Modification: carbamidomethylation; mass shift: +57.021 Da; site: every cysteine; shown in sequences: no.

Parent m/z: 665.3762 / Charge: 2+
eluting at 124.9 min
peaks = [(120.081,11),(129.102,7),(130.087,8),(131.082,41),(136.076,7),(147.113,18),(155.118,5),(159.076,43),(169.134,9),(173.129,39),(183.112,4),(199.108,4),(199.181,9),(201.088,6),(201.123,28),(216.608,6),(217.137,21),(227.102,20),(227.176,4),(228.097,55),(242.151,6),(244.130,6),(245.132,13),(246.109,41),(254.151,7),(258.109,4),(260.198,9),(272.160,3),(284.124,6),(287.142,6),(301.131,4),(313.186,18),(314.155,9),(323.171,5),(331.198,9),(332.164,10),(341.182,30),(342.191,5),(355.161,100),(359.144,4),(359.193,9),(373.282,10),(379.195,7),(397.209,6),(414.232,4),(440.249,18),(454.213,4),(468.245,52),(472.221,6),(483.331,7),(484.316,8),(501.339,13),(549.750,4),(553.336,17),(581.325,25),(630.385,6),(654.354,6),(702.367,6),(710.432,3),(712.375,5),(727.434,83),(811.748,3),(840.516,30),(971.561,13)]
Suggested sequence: SASLMLPEQILK [99%]
Modifications: none; Chemical formula: C59H104N14O18S; Mass error: +0.4 ppm; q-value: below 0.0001; Taxon: Proteus mirabilis
Fragment annotation: internal PEQ = 355.16; y6 = 727.43; b3-H2O = 228.10; internal LPEQ = 468.25; b2 = 159.08; a2 = 131.08; b3 = 246.11; internal SL-CO = 173.13; b4-H2O = 341.18; y7 = 840.52; internal SL = 201.12; internal PEQIL = 581.33; internal LM-CO = 217.14; internal PE = 227.10; y1 = 147.11; internal LM = 245.13; y8 = 971.56; y4 = 501.34; internal SLM = 332.16; y3 = 373.28; b4 = 359.19; internal IL-CO = 199.18; internal SLM-H2O = 314.16; a4 = 331.20; y2 = 260.20; y1-NH3 = 130.09; y4-NH3 = 484.32; y1-H2O = 129.10; y4-H2O = 483.33; internal ASL-H2O = 254.15; internal QI = 242.15; y5 = 630.39; b5-H2O = 472.22; internal SL-H2O = 183.11; internal PE-CO = 199.11; internal EQ = 258.11; internal IL = 227.18; internal ASL = 272.16

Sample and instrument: The study's record names Candida albicans and Proteus mirabilis HI4320. Sample details: strain: HI4320; medium: KBM cell culture medium; treatment: none (unconditioned medium); time: 5 h. Proteins were digested with trypsin. Mass spectrometer: Q Exactive HF.